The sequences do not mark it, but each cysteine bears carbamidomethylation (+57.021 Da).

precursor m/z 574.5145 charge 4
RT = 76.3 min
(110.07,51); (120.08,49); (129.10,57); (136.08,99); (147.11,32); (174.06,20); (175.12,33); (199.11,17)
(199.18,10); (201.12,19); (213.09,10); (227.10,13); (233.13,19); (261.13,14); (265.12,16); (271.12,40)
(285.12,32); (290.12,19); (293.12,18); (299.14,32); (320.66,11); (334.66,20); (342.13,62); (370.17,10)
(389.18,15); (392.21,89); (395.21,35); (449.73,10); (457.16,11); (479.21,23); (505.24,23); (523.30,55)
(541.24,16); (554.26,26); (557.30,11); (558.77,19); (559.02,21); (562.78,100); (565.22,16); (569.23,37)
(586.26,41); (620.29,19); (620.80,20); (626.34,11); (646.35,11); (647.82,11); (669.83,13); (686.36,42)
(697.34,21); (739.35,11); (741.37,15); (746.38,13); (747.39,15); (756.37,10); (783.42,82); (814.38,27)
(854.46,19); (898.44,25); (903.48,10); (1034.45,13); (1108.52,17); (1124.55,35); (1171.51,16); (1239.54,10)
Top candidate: HM(ox)FHVAW(diox)VDPEDPYKGYR
Estimated confidence: 0.80
Precursor neutral mass: 2294.029 Da
Marked peaks: 110.07 immonium H; 120.08 immonium F; 136.08 immonium Y; 175.12 y1; 199.11 int(PE-CO); 213.09 int(DP); 227.10 int(PE); 233.13 int(PY-CO); 261.13 int(PY); 285.12 b4 2+; 290.12 int(AW(diox)); 334.66 b5 2+; 342.13 int(DPE); 370.17 b6 2+; 389.18 int(VAW(diox)); 392.21 y6 2+; 395.21 y3; 449.73 y7 2+; 457.16 int(DPED); 479.21 b7 2+; 505.24 b4-CH4SO; 523.30 y4; 554.26 y9-NH3 2+; 562.78 y9 2+; 569.23 b4; 586.26 b9 2+; 620.29 y10 2+; 620.80 y10 2+ isotope; 669.83 y11 2+; 783.42 y6; 814.38 y13 2+; 898.44 y7; 1124.55 y9; 1171.51 b9

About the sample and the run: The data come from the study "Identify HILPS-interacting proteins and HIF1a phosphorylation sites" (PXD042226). Source organism: Homo sapiens. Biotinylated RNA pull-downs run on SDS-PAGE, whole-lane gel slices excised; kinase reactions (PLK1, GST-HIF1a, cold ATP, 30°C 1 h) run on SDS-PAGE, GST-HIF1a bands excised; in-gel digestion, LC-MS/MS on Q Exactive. Conditions of this sample: material: RNA pull-down eluate; treatment: bait: biotinylated sense HILPS RNA. The proteins were cleaved with trypsin. Tandem mass spectra were obtained on Q Exactive by means of HCD fragmentation.